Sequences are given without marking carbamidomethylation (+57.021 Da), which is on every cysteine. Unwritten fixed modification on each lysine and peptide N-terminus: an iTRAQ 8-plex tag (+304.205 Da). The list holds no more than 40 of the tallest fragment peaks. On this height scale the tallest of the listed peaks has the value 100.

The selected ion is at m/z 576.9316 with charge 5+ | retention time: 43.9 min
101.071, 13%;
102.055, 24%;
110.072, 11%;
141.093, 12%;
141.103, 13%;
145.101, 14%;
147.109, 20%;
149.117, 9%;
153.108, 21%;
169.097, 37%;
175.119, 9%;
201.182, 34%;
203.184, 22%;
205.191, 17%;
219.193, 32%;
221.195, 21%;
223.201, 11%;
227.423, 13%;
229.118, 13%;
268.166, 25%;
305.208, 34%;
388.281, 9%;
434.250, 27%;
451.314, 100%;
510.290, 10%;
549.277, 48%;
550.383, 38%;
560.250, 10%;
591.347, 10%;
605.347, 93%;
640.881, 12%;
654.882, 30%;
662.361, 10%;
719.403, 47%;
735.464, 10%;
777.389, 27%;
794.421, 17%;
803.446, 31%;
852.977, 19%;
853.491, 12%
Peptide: EDLDKVEPAVIEAQNAVK (prob. 99%)
Calculated monoisotopic mass: 2879.6372 Da
Matched intensity: 67%
Cleavages seen: 12 of 17
Observed mass: 2879.622 Da
Order not shown by the fragments: P8-A9, I11-Q14, N15-A16
Fragment ions:
101.07 → imm Q
102.06 → imm E
141.10 → internal PA-CO
169.10 → internal PA
229.12 → internal DL
268.17 → internal PAV
305.21 → cleaved tag
434.25 → b1
451.31 → y1
510.29 → internal PAVIE
549.28 → b2
550.38 → y2
605.35 → b5++
654.88 → b6++
662.36 → b3
719.40 → b7++
735.46 → y4
777.39 → b4
803.45 → b9++
852.98 → b10++

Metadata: The specimen is from Capra hircus. Ovarian proteins extracted, trypsin digested, iTRAQ labelled and pooled; Easy-nLC 1200 C18 nano-LC (60 min gradient) coupled to Orbitrap Exploris 480, nano-ESI positive, data-dependent acquisition with HCD. The proteins underwent trypsin digestion.